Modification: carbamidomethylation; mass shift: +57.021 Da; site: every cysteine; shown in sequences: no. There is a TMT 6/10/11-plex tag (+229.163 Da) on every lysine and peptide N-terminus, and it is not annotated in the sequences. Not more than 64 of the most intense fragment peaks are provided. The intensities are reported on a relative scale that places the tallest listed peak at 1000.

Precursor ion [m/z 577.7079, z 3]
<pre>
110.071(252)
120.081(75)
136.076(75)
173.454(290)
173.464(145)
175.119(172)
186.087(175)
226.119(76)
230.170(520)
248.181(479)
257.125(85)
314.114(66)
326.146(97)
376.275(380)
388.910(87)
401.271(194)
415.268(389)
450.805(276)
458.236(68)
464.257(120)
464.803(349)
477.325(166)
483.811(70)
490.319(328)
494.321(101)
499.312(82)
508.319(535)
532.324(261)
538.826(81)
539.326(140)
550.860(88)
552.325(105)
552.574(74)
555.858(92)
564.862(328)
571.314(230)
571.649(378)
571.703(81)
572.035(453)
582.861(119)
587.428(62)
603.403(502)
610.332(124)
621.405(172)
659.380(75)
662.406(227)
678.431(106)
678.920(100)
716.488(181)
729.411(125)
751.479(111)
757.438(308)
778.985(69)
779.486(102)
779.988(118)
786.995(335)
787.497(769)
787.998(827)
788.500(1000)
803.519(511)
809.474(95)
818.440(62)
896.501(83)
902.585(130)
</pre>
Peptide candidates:
* KNQVSILNK (prob. 0.99)
Modified residues: only the fixed ones
Monoisotopic mass: 1730.1023 Da
Bond coverage: 7 of 8
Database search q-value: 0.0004
Protein: Dynein axonemal heavy chain 2 (DNAH2, Q9P225)
Residues: 1684-1692
Order taken from the database: N2-Q3
Ions assigned:
<pre>
110.071(252) unknown
120.081(75) unknown
136.076(75) unknown
173.454(290) unknown
173.464(145) unknown
175.119(172) unknown
186.087(175) unknown
226.119(76) unknown
230.170(520) tag ion
248.181(479) unknown
257.125(85) unknown
314.114(66) unknown
326.146(97) unknown
376.275(380) y1
388.910(87) unknown
401.271(194) unknown
415.268(389) b3^2
450.805(276) unknown
458.236(68) unknown
464.257(120) unknown
464.803(349) b4^2
477.325(166) unknown
483.811(70) unknown
490.319(328) y2
494.321(101) unknown
499.312(82) b5-H2O^2
508.319(535) b5^2
532.324(261) unknown
538.826(81) unknown
539.326(140) unknown
550.860(88) unknown
552.325(105) unknown
552.574(74) unknown
555.858(92) b6-H2O^2
564.862(328) b6^2
571.314(230) unknown
571.649(378) unknown
571.703(81) p-H2O^3
572.035(453) p-NH3^3
582.861(119) unknown
587.428(62) b1
603.403(502) y3
610.332(124) unknown
621.405(172) b7^2
659.380(75) unknown
662.406(227) unknown
678.431(106) b8^2
678.920(100) unknown
716.488(181) y4
729.411(125) unknown
751.479(111) unknown
757.438(308) unknown
778.985(69) unknown
779.486(102) unknown
779.988(118) unknown
786.995(335) unknown
787.497(769) unknown
787.998(827) unknown
788.500(1000) unknown
803.519(511) y5
809.474(95) unknown
818.440(62) unknown
896.501(83) unknown
902.585(130) y6
</pre>

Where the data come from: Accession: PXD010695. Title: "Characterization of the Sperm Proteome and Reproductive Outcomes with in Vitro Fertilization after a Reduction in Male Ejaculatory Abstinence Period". Source organism: Homo sapiens. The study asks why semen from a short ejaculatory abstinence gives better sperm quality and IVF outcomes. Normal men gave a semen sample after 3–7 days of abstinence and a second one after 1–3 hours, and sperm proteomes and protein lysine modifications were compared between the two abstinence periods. Cleaved with trypsin. MS2 spectra: HCD, acquired on Orbitrap Fusion.